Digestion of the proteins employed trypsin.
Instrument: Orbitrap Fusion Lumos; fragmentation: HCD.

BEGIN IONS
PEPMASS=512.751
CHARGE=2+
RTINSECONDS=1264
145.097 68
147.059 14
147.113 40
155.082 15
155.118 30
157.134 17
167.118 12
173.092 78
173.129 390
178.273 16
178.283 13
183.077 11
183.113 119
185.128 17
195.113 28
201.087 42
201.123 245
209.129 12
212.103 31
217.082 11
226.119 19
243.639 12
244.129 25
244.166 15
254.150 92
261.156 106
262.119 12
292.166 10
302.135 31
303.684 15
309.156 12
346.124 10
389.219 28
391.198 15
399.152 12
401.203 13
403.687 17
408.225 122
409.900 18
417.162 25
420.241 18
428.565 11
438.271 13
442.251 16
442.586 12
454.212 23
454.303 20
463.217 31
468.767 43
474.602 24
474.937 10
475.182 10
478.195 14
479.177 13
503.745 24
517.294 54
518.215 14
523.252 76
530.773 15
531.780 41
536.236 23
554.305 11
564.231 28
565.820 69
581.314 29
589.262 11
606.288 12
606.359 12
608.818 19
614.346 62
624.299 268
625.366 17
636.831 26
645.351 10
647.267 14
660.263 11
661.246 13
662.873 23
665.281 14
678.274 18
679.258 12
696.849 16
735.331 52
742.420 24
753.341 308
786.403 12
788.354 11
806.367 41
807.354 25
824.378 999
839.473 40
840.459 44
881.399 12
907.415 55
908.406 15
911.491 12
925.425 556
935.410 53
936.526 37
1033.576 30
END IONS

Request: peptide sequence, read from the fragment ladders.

The neutral mass of the precursor (m/z 512.751, 2+) is 1023.487 Da.

y series, C-terminal residue first, counted from water plus a proton (19.018):
y1 147.113: +128.095 = K
y2 261.156: +114.043 = N
y3 408.225: +147.069 = F
y4 523.252: +115.027 = D
y5 624.299: +101.047 = T
y6 753.341: +129.042 = E
y7 824.378: +71.037 = A
y8 925.425: +101.047 = T
Intact peptide (MH+) less the final y ion: 99.07 = V

b ladder (N-terminus first), start = proton (1.007):
b2 201.123: +200.116 = a gap that fits L/I + S, or T + V (order open)
b4 401.203: +200.080 = a gap that fits A + E (order open)

Assigned peptide VTAETDFNK, theoretical mass 1023.487 Da.

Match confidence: secure
Fragment matches:
m/z 145.097: int TA-CO
m/z 147.113: y1
m/z 155.082: int TA-H2O
m/z 173.092: int TA
m/z 173.129: a2
m/z 183.077: int AE-H2O
m/z 183.113: b2-H2O
m/z 201.087: int AE
m/z 201.123: b2
m/z 217.082: int TD
m/z 244.129: y2-NH3
m/z 244.166: a3
m/z 254.150: b3-H2O
m/z 261.156: y2
m/z 262.119: int FN
m/z 302.135: int TAE
m/z 346.124: int ETD
m/z 391.198: y3-NH3
m/z 401.203: b4
m/z 403.687: y7-H2O^2
m/z 408.225: y3
m/z 417.162: int AETD
m/z 454.212: y8-H2O^2
m/z 463.217: y8^2
m/z 478.195: int TDFN
m/z 503.745: precursor-H2O^2
m/z 523.252: y4
m/z 606.288: y5-H2O
m/z 624.299: y5
m/z 735.331: y6-H2O
m/z 753.341: y6
m/z 806.367: y7-H2O
m/z 807.354: y7-NH3
m/z 824.378: y7
m/z 907.415: y8-H2O
m/z 908.406: y8-NH3
m/z 925.425: y8